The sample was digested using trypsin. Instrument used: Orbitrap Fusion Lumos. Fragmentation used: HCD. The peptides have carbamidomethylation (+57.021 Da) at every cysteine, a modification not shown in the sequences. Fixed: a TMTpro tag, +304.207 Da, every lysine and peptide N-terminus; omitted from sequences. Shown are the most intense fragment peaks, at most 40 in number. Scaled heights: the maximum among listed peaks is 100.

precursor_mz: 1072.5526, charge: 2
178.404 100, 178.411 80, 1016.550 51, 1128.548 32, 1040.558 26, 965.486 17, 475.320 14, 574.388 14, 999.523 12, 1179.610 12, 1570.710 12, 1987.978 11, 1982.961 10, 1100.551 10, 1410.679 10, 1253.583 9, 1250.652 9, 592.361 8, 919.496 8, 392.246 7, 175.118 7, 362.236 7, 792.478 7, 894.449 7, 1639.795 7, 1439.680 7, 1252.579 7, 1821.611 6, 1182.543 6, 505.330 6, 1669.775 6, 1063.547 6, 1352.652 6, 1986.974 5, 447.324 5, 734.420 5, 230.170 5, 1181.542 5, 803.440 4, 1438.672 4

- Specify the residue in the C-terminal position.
  R (arginine).

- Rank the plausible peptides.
  GLVCCAYPPGAFVSVSR
Match probability: 99%

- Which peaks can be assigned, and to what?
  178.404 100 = none, 178.411 80 = none, 1016.550 51 = y10, 1128.548 32 = b7, 1040.558 26 = none, 965.486 17 = b6, 475.320 14 = b2, 574.388 14 = b3, 999.523 12 = y10-NH3, 1179.610 12 = y11, 1570.710 12 = y14, 1987.978 11 = none, 1982.961 10 = none, 1100.551 10 = a7, 1410.679 10 = y13, 1253.583 9 = none, 1250.652 9 = y12, 592.361 8 = none, 919.496 8 = y9, 392.246 7 = none, 175.118 7 = y1, 362.236 7 = b1, 792.478 7 = none, 894.449 7 = b5, 1639.795 7 = none, 1439.680 7 = none, 1252.579 7 = none, 1821.611 6 = none, 1182.543 6 = none, 505.330 6 = none, 1669.775 6 = y15, 1063.547 6 = prec-H2O++, 1352.652 6 = none, 1986.974 5 = none, 447.324 5 = a2, 734.420 5 = b4, 230.170 5 = none, 1181.542 5 = none, 803.440 4 = none, 1438.672 4 = none

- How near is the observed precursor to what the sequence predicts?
  Taking 1072.5512 as the calculated m/z, the error equals +1.3 ppm.

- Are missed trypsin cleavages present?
  Zero missed sites.

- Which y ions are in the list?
  y1, y9, y10, y11, y12, y13, y14 and y15.